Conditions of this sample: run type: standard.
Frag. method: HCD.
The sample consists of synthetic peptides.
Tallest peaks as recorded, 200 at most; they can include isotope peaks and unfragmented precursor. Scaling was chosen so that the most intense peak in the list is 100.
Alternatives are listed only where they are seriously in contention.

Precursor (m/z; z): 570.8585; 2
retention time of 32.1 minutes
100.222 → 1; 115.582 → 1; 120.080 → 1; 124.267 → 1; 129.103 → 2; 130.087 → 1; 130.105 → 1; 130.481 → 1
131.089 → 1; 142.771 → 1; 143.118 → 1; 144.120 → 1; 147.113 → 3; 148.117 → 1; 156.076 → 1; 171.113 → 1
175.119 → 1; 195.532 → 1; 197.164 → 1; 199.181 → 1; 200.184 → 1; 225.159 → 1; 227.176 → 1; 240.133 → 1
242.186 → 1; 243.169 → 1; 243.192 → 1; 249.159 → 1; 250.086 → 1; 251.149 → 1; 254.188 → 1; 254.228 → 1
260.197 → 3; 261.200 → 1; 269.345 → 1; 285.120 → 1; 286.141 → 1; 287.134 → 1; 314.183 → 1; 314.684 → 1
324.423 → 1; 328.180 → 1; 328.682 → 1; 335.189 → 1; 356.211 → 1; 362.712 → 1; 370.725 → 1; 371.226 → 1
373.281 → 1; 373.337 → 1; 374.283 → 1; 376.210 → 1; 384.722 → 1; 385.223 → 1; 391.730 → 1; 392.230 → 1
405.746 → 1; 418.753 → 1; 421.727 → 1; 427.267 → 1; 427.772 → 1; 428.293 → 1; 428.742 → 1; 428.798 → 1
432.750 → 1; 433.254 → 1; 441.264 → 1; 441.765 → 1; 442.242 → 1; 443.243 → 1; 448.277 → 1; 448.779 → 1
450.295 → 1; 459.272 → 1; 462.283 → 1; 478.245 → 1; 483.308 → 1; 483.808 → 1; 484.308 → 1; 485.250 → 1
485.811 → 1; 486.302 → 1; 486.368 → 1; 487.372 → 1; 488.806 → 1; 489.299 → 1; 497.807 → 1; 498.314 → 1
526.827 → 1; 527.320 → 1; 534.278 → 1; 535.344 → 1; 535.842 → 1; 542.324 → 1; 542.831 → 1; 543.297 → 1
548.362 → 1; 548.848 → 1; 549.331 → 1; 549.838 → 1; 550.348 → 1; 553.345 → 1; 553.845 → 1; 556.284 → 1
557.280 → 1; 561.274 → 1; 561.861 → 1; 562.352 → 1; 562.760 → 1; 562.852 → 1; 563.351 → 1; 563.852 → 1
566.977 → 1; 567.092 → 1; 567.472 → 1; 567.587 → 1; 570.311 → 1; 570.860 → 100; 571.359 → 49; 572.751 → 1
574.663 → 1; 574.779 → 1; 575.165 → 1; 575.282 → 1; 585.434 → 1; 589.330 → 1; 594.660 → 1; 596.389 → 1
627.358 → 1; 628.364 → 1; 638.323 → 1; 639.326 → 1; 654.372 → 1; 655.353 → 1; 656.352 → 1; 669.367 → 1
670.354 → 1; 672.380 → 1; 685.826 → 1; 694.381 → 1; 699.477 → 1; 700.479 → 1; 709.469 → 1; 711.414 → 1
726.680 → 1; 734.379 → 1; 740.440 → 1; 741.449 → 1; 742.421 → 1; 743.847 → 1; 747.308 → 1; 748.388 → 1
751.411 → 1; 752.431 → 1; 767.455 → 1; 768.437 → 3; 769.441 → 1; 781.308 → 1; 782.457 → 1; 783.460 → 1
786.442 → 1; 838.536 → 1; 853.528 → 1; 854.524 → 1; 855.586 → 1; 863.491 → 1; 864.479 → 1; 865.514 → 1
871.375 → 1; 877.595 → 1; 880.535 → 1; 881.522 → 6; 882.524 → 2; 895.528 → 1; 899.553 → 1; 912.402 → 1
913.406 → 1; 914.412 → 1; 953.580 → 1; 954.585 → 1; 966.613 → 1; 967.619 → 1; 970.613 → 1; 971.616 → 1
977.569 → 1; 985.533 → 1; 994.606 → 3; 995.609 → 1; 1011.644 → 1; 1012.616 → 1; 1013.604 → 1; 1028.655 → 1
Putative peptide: AVDRNVLLLK
Posterior probability: 99%
Also possible: none found
Mods: none
Error: -0.2 ppm
Intensity explained: 96%
Bond coverage: 9 of 9
Neutral mass: 1139.702 Da
Order not shown by the fragments: none
Assignments: y1-H2O 129.103 | y1-NH3 130.087 | y1-H2O 13C 130.105 | y1-NH3 13C 131.089 | a2 143.118 | a2 13C 144.120 | y1 147.113 | y1 13C 148.117 | b2 171.113 | int. LL-CO 199.181 | int. LL-CO 13C 200.184 | int. LL 227.176 | y2-H2O 242.186 | y2-NH3 243.169 | y2-H2O 13C 243.192 | y2 260.197 | y2 13C 261.200 | b3 286.141 | b6^2 328.180 | b6^2 13C 328.682 | y3 373.281 | y3 13C 374.283 | b7-NH3^2 376.210 | b7^2 384.722 | b7^2 13C 385.223 | y7^2 428.293 | y7^2 13C 428.798 | b8-NH3^2 432.750 | b8-NH3^2 13C 433.254 | b8^2 441.264 | b8^2 13C 441.765 | b4 442.242 | b4 13C 443.243 | int. RNVL 483.308 | int. VDRN 485.250 | y8^2 485.811 | y4 486.368 | y4 13C 487.372 | b9-H2O^2 488.806 | b9^2 497.807 | y9-NH3^2 526.827 | y9^2 535.344 | y9^2 13C 535.842 | b5 556.284 | parent-NH3^2 562.352 | parent-NH3^2 13C 562.852 | parent-NH3^2 13C2 563.351 | parent-NH3^2 13C3 563.852 | parent^2 570.860 | parent^2 13C 571.359 | y5 585.434 | a6 627.358 | a6 13C 628.364 | b6-NH3 638.323 | b6-NH3 13C 639.326 | b6 655.353 | b6 13C 656.352 | y6 699.477 | y6 13C 700.479 | a7 740.440 | a7 13C 741.449 | b7-NH3 751.411 | b7 768.437 | b7 13C 769.441 | a8 853.528 | a8 13C 854.524 | y7 855.586 | b8 881.522 | b8 13C 882.524 | y8-NH3 953.580 | y8-NH3 13C 954.585 | a9 966.613 | a9 13C 967.619 | y8 970.613 | y8 13C 971.616 | b9 994.606 | b9 13C 995.609